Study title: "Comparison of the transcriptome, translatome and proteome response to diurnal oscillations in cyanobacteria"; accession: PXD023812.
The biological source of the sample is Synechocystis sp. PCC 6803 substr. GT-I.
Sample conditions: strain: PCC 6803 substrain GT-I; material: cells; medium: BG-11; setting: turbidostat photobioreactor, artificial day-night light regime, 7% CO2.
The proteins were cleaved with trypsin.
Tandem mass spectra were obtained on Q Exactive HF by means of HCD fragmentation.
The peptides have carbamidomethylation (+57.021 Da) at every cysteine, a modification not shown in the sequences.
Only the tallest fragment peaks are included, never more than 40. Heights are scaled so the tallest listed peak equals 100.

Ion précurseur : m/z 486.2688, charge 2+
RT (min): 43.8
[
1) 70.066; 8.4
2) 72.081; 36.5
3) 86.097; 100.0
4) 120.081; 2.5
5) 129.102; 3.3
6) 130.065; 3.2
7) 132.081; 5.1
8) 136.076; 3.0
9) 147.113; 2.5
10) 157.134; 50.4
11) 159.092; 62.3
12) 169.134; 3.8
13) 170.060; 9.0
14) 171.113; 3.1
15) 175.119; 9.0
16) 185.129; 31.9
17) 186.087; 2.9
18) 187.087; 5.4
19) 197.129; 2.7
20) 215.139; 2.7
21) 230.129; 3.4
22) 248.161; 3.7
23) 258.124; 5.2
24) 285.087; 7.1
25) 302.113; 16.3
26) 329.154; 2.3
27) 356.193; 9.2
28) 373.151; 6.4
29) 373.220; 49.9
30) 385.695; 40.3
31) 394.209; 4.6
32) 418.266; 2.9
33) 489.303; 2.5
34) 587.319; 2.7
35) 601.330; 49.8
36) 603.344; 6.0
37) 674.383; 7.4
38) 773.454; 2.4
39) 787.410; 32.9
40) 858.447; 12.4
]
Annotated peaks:
m/z 175.12: y1
m/z 373.22: y3
m/z 601.33: y5
m/z 787.41: y6
m/z 394.21: y6 2+
m/z 858.45: y7
m/z 185.13: b2
m/z 356.19: y3-NH3
m/z 385.70: y6-NH3 2+
m/z 157.13: a2
m/z 230.13: internal-AW-CO
m/z 258.12: internal-AW
m/z 302.11: internal-WD
m/z 373.15: internal-AWD
m/z 70.07: imm. P
m/z 86.10: imm. L/I
m/z 159.09: imm. W
Call: LAWDIPTR (99%)
Modifications: none | Molecular formula: C45H70N12O12 | Monoisotopic mass: 970.5236 Da | Cleavages seen: 5 of 7 | Protein match: Perosamine synthetase (rfbE, P72893) | Protein's organism: Synechocystis sp. | Precursor neutral mass: 970.523 Da